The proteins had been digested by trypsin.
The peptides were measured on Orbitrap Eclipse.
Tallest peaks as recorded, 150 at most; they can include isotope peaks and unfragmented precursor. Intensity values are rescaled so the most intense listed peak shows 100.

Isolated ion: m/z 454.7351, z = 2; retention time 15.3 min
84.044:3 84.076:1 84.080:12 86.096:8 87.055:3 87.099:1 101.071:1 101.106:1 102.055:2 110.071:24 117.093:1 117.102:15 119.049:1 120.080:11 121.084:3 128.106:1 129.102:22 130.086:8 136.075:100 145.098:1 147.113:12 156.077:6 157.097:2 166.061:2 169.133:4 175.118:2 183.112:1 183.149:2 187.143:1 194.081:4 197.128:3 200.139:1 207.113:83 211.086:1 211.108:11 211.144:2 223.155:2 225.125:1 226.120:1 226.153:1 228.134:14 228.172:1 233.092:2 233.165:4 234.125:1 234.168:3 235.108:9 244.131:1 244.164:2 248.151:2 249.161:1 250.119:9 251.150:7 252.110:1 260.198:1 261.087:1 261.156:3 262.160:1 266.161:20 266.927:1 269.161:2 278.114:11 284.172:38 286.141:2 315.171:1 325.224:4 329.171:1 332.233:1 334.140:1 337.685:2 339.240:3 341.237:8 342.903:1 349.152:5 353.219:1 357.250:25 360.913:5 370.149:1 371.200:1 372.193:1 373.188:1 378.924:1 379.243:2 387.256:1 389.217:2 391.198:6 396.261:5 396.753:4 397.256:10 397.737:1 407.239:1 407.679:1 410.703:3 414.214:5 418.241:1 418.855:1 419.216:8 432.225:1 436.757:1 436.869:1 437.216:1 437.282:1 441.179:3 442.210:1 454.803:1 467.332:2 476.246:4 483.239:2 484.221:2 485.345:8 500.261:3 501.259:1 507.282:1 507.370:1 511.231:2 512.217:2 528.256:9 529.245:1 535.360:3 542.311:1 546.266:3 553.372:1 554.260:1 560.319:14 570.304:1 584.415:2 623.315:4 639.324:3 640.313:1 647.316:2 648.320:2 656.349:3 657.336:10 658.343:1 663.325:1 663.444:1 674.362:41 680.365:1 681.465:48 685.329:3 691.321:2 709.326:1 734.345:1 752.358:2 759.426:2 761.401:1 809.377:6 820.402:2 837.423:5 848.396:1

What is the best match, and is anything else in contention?
AYNYIHK, 0.99

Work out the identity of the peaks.
136.075 imm Y
207.113 a2
674.362 y5
284.172 y2
110.071 imm H
129.102 y1-H2O
266.161 y2-H2O
560.319 y4
147.113 y1
84.080 imm K-NH3
278.114 YN internal
397.256 y3
657.336 y5-NH3
528.256 NYIH internal
235.108 b2
250.119 YN-CO internal
86.096 imm L/I
419.216 y6^2
130.086 y1-NH3
251.150 IH internal
391.198 NYI internal
837.423 y6
414.214 YIH internal
349.152 b3
410.703 y6-NH3^2
87.055 imm N
441.179 YNY internal
337.685 y5^2
484.221 a4
223.155 IH-CO internal
512.217 b4
379.243 y3-H2O
820.402 y6-NH3
329.171 y5-NH3^2
542.311 y4-H2O
87.099 imm L/I isotope
658.343 y5-NH3 isotope
101.106 imm K
554.260 YNYI internal
Further peaks fit a co-eluting peptide: VQPVKPLK/2 at m/z 454.80, with b2 228.134, y2 260.198, y3 357.250, y4 485.345, y5 584.415, y6 681.465